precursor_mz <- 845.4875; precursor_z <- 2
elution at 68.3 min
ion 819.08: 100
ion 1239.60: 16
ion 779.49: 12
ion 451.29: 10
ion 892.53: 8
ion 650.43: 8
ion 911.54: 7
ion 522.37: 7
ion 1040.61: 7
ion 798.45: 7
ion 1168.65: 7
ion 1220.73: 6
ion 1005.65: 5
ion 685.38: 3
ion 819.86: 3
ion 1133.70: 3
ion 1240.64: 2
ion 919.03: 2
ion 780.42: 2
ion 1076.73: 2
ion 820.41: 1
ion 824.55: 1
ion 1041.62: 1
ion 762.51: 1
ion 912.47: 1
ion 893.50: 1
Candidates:
- AVEAVSGALLEQAK[TMTpro] (confident, 99%)
Elemental formula: C68[13C]7H129N17[15N]2O24
Monoisotopic mass: 1688.9633 Da
Intensity explained: 49%
Taxon: Streptomyces formicae
Measured neutral mass: 1688.960 Da
Stretches of unproven order: A1-V5, G7-A8
Peak labels: 1239.60 = b13, 779.49 = y4, 451.29 = y1, 892.53 = y5, 650.43 = y3, 911.54 = b10, 522.37 = y2, 1040.61 = b11, 798.45 = b9, 1168.65 = b12, 1220.73 = y9, 1005.65 = y6, 685.38 = b8, 1133.70 = y8, 1240.64 = b13 13C, 1041.62 = b11 13C, 912.47 = b10 13C

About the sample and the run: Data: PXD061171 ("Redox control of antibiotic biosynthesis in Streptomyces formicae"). Source organism: Streptomyces formicae. Conditions of this sample: material: whole-cell biomass; medium: SFM agar; time: 5 days growth. The proteins underwent trypsin digestion. Peptides were fragmented with CID and the spectra were recorded on Orbitrap Eclipse. Fragment m/z values are accurate only to about 0.5.